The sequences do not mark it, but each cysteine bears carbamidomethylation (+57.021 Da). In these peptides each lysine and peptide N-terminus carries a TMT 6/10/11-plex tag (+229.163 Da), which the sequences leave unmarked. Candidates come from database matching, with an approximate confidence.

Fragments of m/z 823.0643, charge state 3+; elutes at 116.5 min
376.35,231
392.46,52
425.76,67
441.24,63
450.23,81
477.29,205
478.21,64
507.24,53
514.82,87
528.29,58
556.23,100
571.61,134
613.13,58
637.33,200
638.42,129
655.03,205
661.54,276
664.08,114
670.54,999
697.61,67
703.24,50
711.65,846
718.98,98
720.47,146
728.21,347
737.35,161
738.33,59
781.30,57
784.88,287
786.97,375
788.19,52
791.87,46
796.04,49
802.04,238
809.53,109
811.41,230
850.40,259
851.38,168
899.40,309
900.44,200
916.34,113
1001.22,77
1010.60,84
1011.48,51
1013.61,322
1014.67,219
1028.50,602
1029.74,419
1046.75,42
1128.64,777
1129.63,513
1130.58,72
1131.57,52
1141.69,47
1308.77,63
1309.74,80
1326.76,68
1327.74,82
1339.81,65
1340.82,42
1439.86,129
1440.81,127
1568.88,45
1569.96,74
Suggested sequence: GSFTDIYDPTIEDM[+15.9949]CTK (very high)
Theoretical neutral mass: 2466.1700 Da
Precursor error: +0.4 ppm
Intensity explained: 77%
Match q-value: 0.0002
Species: Paratrimastix pyriformis
Neutral mass: 2466.171 Da
Interpreted peaks: y1 (376.35), y5^2 (450.23), y2 (477.29), y2+i (478.21), y6^2 (514.82), y7^2 (571.61), y3 (637.33), b10-H2O^2 (655.03), y9-H2O^2 (661.54), b10^2 (664.08), y9^2 (670.54), b11-H2O^2 (711.65), y10-H2O^2 (718.98), b11^2 (720.47), y10^2 (728.21), b5 (737.35), b5+i (738.33), b12^2 (784.88), y11^2 (809.53), b6 (850.40), b6+i (851.38), y5 (899.40), y5+i (900.44), b14^2 (916.34), y6-H2O (1010.60), b7 (1013.61), b7+i (1014.67), y6 (1028.50), b16^2 (1046.75), b8 (1128.64), b8+i (1129.63), y7 (1141.69), b10-H2O (1308.77), b10 (1326.76), y9 (1339.81), y9+i (1340.82), b11 (1439.86), b11+i (1440.81), b12 (1568.88)

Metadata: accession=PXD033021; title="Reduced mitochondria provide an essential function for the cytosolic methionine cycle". The sample was taken from Paratrimastix pyriformis. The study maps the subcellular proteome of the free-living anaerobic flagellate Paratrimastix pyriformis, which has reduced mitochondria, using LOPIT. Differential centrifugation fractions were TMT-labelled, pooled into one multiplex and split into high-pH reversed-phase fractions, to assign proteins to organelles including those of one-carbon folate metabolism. Conditions of this sample: material: cells; tmt channels: differential centrifugation subcellular fractions (LOPIT). The proteins were cleaved with trypsin. Spectra were recorded on Orbitrap Fusion using CID fragmentation. Fragment masses are of low resolution, good to about 0.5 m/z.